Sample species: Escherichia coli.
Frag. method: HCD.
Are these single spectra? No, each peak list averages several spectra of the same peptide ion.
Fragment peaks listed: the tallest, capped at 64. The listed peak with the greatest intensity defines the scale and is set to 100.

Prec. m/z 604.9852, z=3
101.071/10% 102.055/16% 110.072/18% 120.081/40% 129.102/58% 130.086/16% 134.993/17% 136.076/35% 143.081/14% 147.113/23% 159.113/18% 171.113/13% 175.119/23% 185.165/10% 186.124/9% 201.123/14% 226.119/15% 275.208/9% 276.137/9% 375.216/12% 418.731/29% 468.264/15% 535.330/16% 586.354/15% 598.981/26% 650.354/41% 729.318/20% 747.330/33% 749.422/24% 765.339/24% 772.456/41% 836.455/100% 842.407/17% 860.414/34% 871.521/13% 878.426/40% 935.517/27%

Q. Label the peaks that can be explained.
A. y1 +K at 147.113 | y2 +K at 275.208 | y4 +LM(ox) at 535.330 | y5 +D at 650.354 | y6 +V at 749.422 | y6^2 at 375.216 | y7 +S at 836.455 | y7^2 at 418.731 | y8 +V at 935.517 | y8^2 at 468.264 | b7 at 765.339 | b8 +L at 878.426 | y1-H2O at 129.102 | y1-NH3 at 130.086 | y5-CH4SO at 586.354 | y7-CH4SO at 772.456 | y8-CH4SO at 871.521 | b7-H2O at 747.330 | b8-H2O at 860.414 | a1 at 102.055 | prec-H2O^3 at 598.981 | internal GK at 186.124 | internal M(ox)K at 276.137 | imm. F at 120.081

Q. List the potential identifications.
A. ESGKDFTLVSVDLM(ox)KK 99%

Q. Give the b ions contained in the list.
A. b7 and b8.